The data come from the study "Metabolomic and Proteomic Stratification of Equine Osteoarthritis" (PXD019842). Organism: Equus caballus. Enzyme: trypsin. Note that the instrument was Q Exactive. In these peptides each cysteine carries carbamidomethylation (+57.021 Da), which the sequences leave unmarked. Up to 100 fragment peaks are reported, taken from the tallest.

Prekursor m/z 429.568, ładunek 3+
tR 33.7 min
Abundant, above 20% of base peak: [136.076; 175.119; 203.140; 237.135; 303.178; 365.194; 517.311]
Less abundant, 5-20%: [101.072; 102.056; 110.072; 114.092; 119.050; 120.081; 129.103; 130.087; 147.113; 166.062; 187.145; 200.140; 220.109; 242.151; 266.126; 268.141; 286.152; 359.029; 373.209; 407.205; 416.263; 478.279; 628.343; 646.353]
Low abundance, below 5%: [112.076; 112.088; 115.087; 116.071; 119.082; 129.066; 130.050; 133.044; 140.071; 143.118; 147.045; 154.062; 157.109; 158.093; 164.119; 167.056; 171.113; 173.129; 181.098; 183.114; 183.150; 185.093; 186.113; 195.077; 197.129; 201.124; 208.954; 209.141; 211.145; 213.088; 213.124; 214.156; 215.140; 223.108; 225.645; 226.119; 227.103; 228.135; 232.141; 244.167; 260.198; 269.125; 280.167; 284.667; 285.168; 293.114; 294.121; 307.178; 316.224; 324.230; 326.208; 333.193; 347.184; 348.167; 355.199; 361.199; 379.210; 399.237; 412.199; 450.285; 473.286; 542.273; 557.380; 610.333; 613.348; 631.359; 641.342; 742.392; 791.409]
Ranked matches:
* VHQLYETIQR (99%)
Mods: none
Chemical formula: C57H91N17O17
Calculated monoisotopic mass: 1285.6779 Da
Explained intensity: 59%
Species: Equus caballus
Peak labels: {"y1": 175.12, "y2": 303.18, "y3": 416.26, "y4": 517.31, "y5": 646.35, "b2": 237.14, "b3": 365.19, "b4": 478.28, "b5": 641.34, "y1-H2O": 157.11, "y1-NH3": 158.09, "y2-H2O": 285.17, "y2-NH3": 286.15, "y3-NH3": 399.24, "y5-H2O": 628.34, "y6-H2O": 791.41, "b3-H2O": 347.18, "b3-NH3": 348.17, "a2": 209.14, "a4": 450.29, "a5": 613.35, "int TI-CO": 187.15, "int TI-H2O": 197.13, "int QL-CO": 214.16, "int TI": 215.14, "int QL": 242.15, "int HQ": 266.13, "int YE": 293.11, "int HQL": 379.21, "int HQLY": 542.27, "imm(Q)": 101.07, "imm(E)": 102.06, "imm(H)": 110.07, "imm(R-NH3)": 112.09, "imm(Y)": 136.08}